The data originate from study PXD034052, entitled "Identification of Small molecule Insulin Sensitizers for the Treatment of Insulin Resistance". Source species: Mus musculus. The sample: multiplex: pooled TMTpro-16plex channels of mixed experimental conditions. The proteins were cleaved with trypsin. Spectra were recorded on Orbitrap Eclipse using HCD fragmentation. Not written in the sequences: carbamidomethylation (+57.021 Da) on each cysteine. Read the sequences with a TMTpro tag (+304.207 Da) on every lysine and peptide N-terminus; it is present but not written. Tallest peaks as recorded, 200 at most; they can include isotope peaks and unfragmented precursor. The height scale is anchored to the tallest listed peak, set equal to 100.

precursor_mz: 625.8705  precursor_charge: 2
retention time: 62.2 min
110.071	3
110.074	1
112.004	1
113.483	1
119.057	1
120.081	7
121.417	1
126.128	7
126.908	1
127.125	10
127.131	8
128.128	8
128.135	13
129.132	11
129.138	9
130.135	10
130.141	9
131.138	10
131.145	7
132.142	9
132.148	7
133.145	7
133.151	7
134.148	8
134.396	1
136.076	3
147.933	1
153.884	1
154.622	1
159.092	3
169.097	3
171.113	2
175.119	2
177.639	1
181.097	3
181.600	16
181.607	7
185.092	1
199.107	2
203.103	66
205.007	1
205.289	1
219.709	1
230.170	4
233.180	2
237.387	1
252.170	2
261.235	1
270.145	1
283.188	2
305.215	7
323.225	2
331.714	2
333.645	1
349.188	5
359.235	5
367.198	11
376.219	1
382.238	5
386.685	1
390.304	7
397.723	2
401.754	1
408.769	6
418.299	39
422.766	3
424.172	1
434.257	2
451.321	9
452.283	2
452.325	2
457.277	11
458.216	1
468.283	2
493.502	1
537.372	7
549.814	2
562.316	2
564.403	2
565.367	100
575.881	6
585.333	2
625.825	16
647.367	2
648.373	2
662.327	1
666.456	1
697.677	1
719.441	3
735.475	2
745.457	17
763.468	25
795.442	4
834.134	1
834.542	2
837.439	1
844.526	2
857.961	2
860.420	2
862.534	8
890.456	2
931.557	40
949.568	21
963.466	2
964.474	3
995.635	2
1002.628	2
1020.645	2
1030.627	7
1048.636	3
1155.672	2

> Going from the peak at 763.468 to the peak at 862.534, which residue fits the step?
Gap: 99.066 | Match: valine (V) | Residue mass: 99.068

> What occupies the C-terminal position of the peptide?
That is serine (S).

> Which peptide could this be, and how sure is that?
1) LFPTVSVPS [firm, 99%]

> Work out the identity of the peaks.
y2	203.10
b1	418.30
b2	565.37
b4	763.47
b5	862.53
b6	949.57
b7	1048.64
y2-H2O	185.09
b4-H2O	745.46
b5-H2O	844.53
b6-H2O	931.56
b7-H2O	1030.63
a1	390.30
a2	537.37
a4	735.48
a5	834.54
a7	1020.65
internal PT-CO	171.11
internal PT-H2O	181.10
internal PT	199.11
imm F	120.08
intact tag	305.22
reporter ion	126.13
reporter ion	127.13
reporter ion	127.13
reporter ion	128.13
reporter ion	128.14
reporter ion	129.13
reporter ion	129.14
reporter ion	130.14
reporter ion	130.14
reporter ion	131.14
reporter ion	131.15
reporter ion	132.14
reporter ion	132.15
reporter ion	133.15
reporter ion	133.15
reporter ion	134.15

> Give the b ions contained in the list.
b1, b2, b4, b5, b6 and b7.

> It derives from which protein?
Kinectin (Ktn1, Q61595), residues 1055 to 1063 (other genes whose proteins hold it: 1).

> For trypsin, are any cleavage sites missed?
Count: 0.